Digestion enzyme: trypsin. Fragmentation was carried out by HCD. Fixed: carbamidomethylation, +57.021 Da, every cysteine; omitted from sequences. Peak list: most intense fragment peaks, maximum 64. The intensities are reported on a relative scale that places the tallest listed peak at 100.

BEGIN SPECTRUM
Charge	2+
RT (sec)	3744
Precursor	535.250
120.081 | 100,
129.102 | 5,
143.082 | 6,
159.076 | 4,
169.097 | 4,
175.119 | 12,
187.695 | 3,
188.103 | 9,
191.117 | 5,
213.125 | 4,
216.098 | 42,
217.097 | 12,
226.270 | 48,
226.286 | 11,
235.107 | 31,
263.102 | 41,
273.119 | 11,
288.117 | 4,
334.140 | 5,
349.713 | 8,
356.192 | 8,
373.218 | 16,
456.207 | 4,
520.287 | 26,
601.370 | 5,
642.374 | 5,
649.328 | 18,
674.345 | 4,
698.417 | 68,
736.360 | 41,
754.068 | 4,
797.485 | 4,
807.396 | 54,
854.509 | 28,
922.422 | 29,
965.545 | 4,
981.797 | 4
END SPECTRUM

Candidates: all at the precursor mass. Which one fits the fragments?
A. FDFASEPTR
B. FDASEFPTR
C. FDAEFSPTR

Chosen: B (FDASEFPTR). A count of matched b and y ions gives 5 for A, 9 for B and 7 for C.

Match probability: 99%
Assignments: Imm-F = 120.081 | internal-AS = 159.076 | y1 = 175.119 | a2 = 235.107 | b2 = 263.102 | internal-ASE = 288.117 | b3 = 334.140 | y3-NH3 = 356.192 | y3 = 373.218 | y4 = 520.287 | y5 = 649.328 | y6 = 736.360 | y7 = 807.396 | y8 = 922.422